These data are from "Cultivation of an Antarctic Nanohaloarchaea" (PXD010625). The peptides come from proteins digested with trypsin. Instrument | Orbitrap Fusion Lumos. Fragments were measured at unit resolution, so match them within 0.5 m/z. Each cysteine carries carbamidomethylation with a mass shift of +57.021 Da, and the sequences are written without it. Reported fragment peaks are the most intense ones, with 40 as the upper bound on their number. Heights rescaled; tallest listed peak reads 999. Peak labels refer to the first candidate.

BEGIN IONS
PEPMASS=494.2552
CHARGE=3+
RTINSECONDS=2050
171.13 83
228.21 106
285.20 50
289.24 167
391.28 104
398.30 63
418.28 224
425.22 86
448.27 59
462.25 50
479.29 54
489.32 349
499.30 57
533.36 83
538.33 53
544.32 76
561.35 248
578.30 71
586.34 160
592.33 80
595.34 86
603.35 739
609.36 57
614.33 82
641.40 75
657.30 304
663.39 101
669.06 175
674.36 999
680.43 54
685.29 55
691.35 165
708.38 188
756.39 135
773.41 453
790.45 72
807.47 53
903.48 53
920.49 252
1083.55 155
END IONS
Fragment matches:
y6: 674.36
y5: 603.35
y7: 773.41
y4: 489.32
y6-NH3: 657.30
y8: 920.49
b5: 561.35
y3: 418.28
b6: 708.38
y2: 289.24
b6-NH3: 691.35
y5-NH3: 586.34
y9: 1083.55
y7-NH3: 756.39
b2: 171.13
a5 or y9-H2O²⁺: 533.36
b5-NH3: 544.32
b7-NH3: 790.45
b4: 398.30
b7: 807.47
y8-NH3: 903.48
Best candidate: AVLNYFVANAENR
P(correct): 0.99
Mods: none; Molecular formula: C66H101N19O20; Calculated monoisotopic mass: 1479.7470 Da; Mass error: -2.2 ppm; Explained intensity: 78%; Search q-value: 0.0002